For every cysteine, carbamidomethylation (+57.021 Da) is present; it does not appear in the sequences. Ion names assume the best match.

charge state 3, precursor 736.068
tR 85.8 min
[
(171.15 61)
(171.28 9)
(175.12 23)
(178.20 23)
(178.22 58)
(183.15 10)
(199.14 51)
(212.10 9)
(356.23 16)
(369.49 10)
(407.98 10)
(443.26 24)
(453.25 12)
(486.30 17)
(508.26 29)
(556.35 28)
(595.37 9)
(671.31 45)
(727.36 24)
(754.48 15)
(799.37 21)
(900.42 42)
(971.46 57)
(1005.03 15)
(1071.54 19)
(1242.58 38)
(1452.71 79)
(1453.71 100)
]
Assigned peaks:
* 1453.71 = y13 isotope
* 1452.71 = y13
* 171.15 = a2
* 971.46 = y8
* 199.14 = b2
* 671.31 = y5
* 900.42 = y7
* 1242.58 = y11
* 508.26 = y4
* 556.35 = LSK(gg)L internal
* 443.26 = LSK(gg) internal
* 175.12 = y1
* 799.37 = y6
* 356.23 = K(gg)L internal
* 754.48 = b6
Candidates, best first:
1. VVLSK(gg)LPIGDVATQYFADR [very strong]
Mods: a diglycine remnant of ubiquitin on K5 | Chemical formula: C100H160N26O30 | Calculated mass: 2205.1794 Da | Bond coverage: 9 of 18 | From protein: T-complex protein 1 subunit eta (CCT7, Q99832) | Species: Homo sapiens | Observed mass: 2205.182 Da | Order not shown by the fragments: L3-L6, P7-I8, G9-V11, F16-D18

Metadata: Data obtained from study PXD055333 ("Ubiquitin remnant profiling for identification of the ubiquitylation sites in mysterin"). organism=Homo sapiens. Conditions of this sample: strain: HEK293T; material: cells; genotype: mysterin RING finger mutant (H4014N) overexpression; extract: K-ε-GG ubiquitin remnant peptide enrichment. Digestion was done with trypsin. Acquisition details: instrument Orbitrap Fusion Lumos, fragmentation HCD.